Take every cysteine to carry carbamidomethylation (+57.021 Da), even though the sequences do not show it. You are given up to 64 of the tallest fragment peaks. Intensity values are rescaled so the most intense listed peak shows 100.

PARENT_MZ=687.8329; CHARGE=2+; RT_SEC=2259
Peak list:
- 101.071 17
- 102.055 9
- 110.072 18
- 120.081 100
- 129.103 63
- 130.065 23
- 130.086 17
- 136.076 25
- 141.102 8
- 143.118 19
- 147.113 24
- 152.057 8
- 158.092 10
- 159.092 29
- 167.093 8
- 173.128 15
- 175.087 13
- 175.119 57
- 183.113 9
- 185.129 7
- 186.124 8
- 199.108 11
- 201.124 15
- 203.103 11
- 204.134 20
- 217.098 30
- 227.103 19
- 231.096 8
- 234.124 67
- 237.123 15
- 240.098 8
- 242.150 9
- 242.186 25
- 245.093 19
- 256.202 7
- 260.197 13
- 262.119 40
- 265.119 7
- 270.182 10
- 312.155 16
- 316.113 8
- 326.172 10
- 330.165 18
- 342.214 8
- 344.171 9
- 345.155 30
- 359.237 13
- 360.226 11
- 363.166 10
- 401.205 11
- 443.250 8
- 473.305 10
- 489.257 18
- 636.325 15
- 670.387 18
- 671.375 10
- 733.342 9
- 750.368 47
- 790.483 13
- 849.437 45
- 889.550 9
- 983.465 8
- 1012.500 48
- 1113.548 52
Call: NFTYVNFGAWR
Conf.: 0.99
Could also be: none close
Mods: none | Mass error: -0.3 ppm | Intensity explained: 51% | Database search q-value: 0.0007 | Residues the ladder does not order: N1-F2, G8-W10
Assigned peaks:
120.081,immonium F
234.124,a2
175.119,y1
1113.548,y9
1012.500,y8
750.368,y6
849.437,y7
262.119,b2
345.155,b3-H2O
159.092,immonium W
136.076,immonium Y
245.093,b2-NH3
489.257,y4
636.325,y5
237.123,int(TY-CO)
158.092,y1-NH3
363.166,b3
344.171,y2-NH3
733.342,y6-NH3
265.119,int(TY)

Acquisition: Sampled organism(s): Methylomonas sp. The sample: strain: DH-1; material: cells; medium: nitrate mineral salts medium with 20% methane. The digestion used trypsin. Tandem mass spectra were obtained on Q Exactive Plus by means of HCD fragmentation.